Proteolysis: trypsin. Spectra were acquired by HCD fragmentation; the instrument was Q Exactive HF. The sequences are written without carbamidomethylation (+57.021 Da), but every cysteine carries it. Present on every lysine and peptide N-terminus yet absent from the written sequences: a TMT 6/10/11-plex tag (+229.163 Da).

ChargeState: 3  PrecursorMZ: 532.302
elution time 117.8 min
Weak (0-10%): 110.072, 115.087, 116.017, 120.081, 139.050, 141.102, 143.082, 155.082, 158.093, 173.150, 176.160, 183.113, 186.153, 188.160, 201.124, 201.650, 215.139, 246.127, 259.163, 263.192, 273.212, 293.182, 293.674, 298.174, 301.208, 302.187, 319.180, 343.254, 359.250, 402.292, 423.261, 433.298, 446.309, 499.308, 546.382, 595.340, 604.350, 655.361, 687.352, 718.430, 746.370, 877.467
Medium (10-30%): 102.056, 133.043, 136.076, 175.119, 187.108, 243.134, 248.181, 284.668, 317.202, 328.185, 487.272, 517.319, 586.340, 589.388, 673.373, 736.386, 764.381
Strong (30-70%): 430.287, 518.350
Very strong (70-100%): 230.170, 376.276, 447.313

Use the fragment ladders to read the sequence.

Precursor neutral mass is 1593.884 Da (m/z 532.302, charge state 3+).

With water plus a proton (19.018) as the starting point, the y ladder from the C-terminus reads:
y1 376.276: +357.258 = K(+229.16)
y2 447.313: +71.037 = A
y3 518.350: +71.037 = A
y4 589.388: +71.038 = A
y5 718.430: +129.042 = E
What is left from the last y ion to MH+: 876.46 = residues not identified by this step

b ladder, starting at 1.007 for a proton, read from the N-terminus:
b1 317.202: +316.195 = S with the terminal +229.16
b2 430.287: +113.085 = L/I
b3 517.319: +87.032 = S
b4 604.350: +87.031 = S
b5 764.381: +160.031 = C(+57.02)
b6 877.467: +113.086 = L/I

We match the spectrum to SISSCLEAAAK, calculated mass 1593.880 Da. The masses do not tell L from I, so that choice is not read from the ladders.

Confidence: secure, 99%
Interpreted peaks: 376.276 [y1], 447.313 [y2], 518.350 [y3], 589.388 [y4], 718.430 [y5], 317.202 [b1], 430.287 [b2], 517.319 [b3], 604.350 [b4], 764.381 [b5], 877.467 [b6], 359.250 [y1-NH3], 487.272 [y7-H2O 2+], 499.308 [b3-H2O], 586.340 [b4-H2O], 746.370 [b5-H2O], 402.292 [a2], 736.386 [a5], 115.087 [internal AA-CO], 143.082 [internal AA], 183.113 [internal IS-H2O], 201.124 [internal IS], 215.139 [internal LE-CO], 243.134 [internal LE], 102.056 [E immonium], 133.043 [C(cam) immonium], 230.170 [cleaved tag]